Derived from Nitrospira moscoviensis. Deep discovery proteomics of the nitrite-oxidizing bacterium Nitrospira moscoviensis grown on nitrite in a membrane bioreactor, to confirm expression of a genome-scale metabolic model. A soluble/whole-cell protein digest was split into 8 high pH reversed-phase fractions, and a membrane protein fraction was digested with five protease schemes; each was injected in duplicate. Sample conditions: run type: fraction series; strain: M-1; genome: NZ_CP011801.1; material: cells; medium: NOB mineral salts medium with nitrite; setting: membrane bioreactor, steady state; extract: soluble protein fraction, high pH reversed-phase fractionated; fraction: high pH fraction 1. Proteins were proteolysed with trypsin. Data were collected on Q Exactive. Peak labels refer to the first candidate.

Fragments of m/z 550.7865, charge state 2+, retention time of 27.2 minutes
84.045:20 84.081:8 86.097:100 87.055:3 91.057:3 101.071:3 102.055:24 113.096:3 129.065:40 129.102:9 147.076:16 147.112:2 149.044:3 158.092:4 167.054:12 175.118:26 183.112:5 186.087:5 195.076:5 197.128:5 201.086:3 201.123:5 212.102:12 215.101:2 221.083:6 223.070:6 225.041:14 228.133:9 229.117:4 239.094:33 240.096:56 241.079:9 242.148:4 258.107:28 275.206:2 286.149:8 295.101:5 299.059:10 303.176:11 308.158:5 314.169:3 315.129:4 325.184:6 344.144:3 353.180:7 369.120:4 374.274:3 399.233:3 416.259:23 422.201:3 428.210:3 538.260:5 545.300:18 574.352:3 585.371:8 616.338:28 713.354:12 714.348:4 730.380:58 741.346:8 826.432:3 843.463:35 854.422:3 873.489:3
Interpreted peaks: 175.118: y1 | 303.176: y2 | 416.259: y3 | 545.300: y4 | 616.338: y5 | 730.380: y6 | 843.463: y7 | 258.107: b2 | 158.092: y1-NH3 | 286.149: y2-NH3 | 399.233: y3-NH3 | 713.354: y6-NH3 | 826.432: y7-NH3 | 240.096: b2-H2O | 241.079: b2-NH3 | 353.180: b3-H2O | 538.260: b5-H2O | 102.055: a1 | 186.087: internal NA | 201.086: internal AE | 228.133: internal IN | 242.148: internal QI | 314.169: internal AEL | 315.129: internal NAE | 428.210: internal INAE | 84.045: imm. E-H2O | 86.097: imm. L/I | 87.055: imm. N | 101.071: imm. Q
Possible peptides:
* EQINAELQR (confident)
Mods: none | Elemental formula: C45H77N15O17 | Calculated monoisotopic mass: 1099.5622 Da | Intensity explained: 66% | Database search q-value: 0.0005 | Protein: Protein QmcA (NITMOv2_0375, A0A0K2G754) | Residues: 136-144 | Organism: Nitrospira moscoviensis | Residues whose order the peaks leave open: E1-Q2